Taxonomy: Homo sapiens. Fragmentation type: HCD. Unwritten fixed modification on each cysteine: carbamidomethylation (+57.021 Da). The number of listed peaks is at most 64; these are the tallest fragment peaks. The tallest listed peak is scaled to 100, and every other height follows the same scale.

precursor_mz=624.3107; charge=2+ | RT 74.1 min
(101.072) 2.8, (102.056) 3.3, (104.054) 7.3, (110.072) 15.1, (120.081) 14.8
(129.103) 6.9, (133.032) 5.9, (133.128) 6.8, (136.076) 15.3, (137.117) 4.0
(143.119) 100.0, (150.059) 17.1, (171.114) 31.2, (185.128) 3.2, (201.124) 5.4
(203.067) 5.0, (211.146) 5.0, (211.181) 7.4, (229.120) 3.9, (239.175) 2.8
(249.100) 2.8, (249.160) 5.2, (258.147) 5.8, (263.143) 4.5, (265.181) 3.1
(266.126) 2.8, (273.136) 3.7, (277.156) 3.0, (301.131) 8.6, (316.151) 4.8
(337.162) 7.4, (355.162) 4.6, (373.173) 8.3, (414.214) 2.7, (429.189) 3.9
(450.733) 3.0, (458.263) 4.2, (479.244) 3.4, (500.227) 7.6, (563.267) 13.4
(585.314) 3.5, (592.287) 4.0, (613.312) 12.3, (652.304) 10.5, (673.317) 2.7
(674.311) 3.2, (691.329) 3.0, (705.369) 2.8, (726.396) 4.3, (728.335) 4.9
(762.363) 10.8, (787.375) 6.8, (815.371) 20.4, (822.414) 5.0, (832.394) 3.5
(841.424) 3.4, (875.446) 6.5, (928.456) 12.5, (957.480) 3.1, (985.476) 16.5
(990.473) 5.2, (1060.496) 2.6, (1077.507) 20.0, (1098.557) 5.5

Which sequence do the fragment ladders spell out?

Neutral precursor mass: 1246.607 Da, from m/z 624.3107 at charge 2+.

y series, read from the C-terminus, beginning at water plus a proton (19.018):
y1 150.059: +131.041 = M
y2 263.143: +113.084 = L/I
y4 563.267: +300.124 = a gap that fits H + Y, or N + W (order open)
y5 691.329: +128.062 = Q
y6 762.363: +71.034 = A
y7 875.446: +113.083 = L/I
y8 990.473: +115.027 = D
y9 1077.507: +87.034 = S
MH+ exceeds the last y ion by 170.11, corresponding to a gap that fits A + V, or G + L/I (order open)

b ladder, starting at 1.007 for a proton, read from the N-terminus:
b2 171.114: +170.107 = a gap that fits A + V, or G + L/I (order open)
b3 258.147: +87.033 = S
b4 373.173: +115.026 = D
b? 822.414: +449.241 = an unread stretch
b? 985.476: +163.062 = Y
b? 1098.557: +113.081 = L/I
Final b -> MH+ less water: 131.05 = M

b 822.414 plus y 563.267 differs from the neutral mass plus two protons by 137.06 = H

These steps get as far as <gap 170.107>SDLAQHYLM, leaving the gaps open. I and L are not distinguished.

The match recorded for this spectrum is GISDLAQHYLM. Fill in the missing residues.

170.107: GI, 170.106 by calculation
The whole peptide comes to 1246.602 Da, against 1246.607 measured.

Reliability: near certain
Annotated peaks: imm(Q) = 101.072, imm(M) = 104.054, imm(H) = 110.072, imm(Y) = 136.076, a2 = 143.119, y1 = 150.059, b2 = 171.114, int LA = 185.128, int IS = 201.124, int SD = 203.067, int DL = 229.120, int YL-CO = 249.160, b3 = 258.147, y2 = 263.143, int QH = 266.126, int HY-CO = 273.136, int YL = 277.156, int HY = 301.131, int ISD = 316.151, int AQH = 337.162, b4-H2O = 355.162, b4 = 373.173, int HYL = 414.214, int QHY = 429.189, int AQHY = 500.227, y4 = 563.267, y5 = 691.329, y6 = 762.363, b8 = 822.414, y7 = 875.446, a9 = 957.480, b9 = 985.476, y8 = 990.473, y9 = 1077.507, b10 = 1098.557